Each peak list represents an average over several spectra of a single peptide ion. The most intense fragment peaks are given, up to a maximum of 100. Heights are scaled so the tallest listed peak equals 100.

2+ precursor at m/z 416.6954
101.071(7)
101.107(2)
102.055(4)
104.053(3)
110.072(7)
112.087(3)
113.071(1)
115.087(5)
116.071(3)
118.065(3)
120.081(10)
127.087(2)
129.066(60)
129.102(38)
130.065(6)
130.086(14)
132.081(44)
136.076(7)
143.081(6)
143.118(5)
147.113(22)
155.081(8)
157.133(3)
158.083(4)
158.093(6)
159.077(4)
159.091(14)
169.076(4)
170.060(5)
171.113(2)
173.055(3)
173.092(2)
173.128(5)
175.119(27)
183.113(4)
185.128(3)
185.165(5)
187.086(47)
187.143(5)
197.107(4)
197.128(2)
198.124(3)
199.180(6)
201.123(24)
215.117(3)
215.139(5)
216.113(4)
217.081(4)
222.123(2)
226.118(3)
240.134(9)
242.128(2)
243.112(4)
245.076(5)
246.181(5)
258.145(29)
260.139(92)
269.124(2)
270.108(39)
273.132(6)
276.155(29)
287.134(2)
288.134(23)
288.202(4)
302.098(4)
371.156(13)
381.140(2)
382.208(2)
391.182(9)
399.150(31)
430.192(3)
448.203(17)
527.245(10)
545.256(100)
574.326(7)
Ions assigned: 101.107 immonium K; 102.055 immonium E; 127.087 int. PG-CO; 129.102 y1-H2O; 130.086 y1-NH3; 147.113 y1; 155.081 int. PG; 159.091 immonium W; 173.055 int. GD; 217.081 int. DE-CO; 245.076 int. DE; 258.145 y2-H2O; 260.139 a2; 270.108 int. PGD; 273.132 y5(2+); 276.155 y2; 288.134 b2; 302.098 int. GDE; 391.182 y3; 399.150 int. PGDE; 430.192 y4-H2O; 448.203 y4; 527.245 y5-H2O; 545.256 y5
Possible sequences:
- TWPGDEK 99%
Modifications: none
Molecular formula: C37H53N9O13
Share of listed intensity explained: 56%
Cleavages seen: 5 of 6
Protein: Maltodextrin phosphorylase (malP, P00490)
Stretches of unproven order: T1-W2

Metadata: The sample was taken from Escherichia coli. Method used for fragmentation: HCD.